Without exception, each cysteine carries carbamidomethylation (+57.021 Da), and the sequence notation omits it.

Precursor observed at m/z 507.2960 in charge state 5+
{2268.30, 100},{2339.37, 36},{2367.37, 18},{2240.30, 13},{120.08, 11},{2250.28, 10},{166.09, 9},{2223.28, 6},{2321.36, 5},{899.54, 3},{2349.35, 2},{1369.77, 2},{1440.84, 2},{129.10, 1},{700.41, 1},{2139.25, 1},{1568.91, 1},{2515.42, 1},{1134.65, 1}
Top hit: (ac)-SSKRAKAKTTKKRPQRATSNVF
Probability correct: 60%
Measured neutral mass: 2531.444 Da
Fragment assignments:
imm F 120.08
y1 166.09
b6 700.41
b8 899.54
b20 2+ 1134.65
a20 2240.30
b20-H2O 2250.28
b20 2268.30
a21 2339.37
b21-H2O 2349.35
b21 2367.37

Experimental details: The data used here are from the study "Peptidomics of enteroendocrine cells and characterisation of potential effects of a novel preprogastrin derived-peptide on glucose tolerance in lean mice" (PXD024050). The sample was taken from Mus musculus. No digest: the peptides were measured without adding a protease. The instrument in this experiment was Q Exactive.